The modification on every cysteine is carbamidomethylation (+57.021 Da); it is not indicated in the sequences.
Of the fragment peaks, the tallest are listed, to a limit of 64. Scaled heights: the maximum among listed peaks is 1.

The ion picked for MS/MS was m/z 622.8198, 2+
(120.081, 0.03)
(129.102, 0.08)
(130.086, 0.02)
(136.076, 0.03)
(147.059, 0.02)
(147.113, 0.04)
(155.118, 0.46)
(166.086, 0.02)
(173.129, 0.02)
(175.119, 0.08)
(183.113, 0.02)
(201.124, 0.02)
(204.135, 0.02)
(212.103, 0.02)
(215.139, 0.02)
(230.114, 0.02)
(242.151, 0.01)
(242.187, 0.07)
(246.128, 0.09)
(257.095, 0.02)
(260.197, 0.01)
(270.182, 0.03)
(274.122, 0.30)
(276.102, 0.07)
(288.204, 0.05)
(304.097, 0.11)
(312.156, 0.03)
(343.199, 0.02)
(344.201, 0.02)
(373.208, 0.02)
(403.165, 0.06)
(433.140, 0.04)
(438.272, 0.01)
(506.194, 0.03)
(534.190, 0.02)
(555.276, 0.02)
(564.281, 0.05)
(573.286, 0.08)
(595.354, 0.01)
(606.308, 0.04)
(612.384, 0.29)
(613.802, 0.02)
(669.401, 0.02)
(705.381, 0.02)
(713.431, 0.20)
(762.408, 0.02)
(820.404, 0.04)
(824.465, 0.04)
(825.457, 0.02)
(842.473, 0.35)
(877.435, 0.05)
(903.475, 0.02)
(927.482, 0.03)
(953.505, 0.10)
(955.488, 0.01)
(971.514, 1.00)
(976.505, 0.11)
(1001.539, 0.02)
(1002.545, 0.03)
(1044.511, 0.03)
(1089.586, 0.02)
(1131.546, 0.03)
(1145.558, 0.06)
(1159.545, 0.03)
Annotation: no ion series assigned
Likeliest peptide: unassigned

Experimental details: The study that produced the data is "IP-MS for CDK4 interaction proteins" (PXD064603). The biological source of the sample is Homo sapiens. Sample conditions: strain: HEK-293T; material: cells; genotype: Flag-CDK4 overexpression; treatment: anti-Flag immunoprecipitation; time: 48 h after transfection; extract: Flag M2-agarose pull-down, SDS-PAGE. Protease: trypsin. Instrument = Orbitrap Fusion Lumos; fragmentation = HCD.